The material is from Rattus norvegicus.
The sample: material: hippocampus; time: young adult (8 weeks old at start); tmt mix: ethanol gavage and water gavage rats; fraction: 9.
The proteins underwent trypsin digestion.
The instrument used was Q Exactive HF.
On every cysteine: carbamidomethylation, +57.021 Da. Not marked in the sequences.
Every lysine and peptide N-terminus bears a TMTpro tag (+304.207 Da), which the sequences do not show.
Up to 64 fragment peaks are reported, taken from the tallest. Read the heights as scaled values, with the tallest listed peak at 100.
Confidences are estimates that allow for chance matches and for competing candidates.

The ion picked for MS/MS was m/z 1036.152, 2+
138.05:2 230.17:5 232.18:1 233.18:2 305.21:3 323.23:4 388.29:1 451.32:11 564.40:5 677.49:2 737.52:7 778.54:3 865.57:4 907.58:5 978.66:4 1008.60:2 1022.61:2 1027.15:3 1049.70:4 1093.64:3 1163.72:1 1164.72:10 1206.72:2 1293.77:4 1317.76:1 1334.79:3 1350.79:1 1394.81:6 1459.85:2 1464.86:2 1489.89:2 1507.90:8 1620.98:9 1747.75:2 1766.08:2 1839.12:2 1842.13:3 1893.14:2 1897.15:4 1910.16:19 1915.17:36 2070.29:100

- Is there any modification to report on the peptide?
  The answer is no.

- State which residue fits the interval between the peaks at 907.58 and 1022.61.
  The difference is 115.03, which corresponds to aspartate (D), residue mass 115.03.

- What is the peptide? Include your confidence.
  KQLADETLLK
Confidence in the match: 0.99

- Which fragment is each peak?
  y1 +K 451.32
y2 +L 564.40
y3 +L 677.49
y4 +T 778.54
y5 +E 907.58
y6 +D 1022.61
y7 +A 1093.64
y8 +L 1206.72
y9 +Q 1334.79
b1 +K 737.52
b2 +Q 865.57
b3 +L 978.66
b4 +A 1049.70
b5 +D 1164.72
b6 +E 1293.77
b7 +T 1394.81
b8 +L 1507.90
b9 +L 1620.98
y9-17 1317.76
b8-18 1489.89
prec-18(2+) 1027.15
whole tag 305.21

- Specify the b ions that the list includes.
  b1, b2, b3, b4, b5, b6, b7, b8 and b9.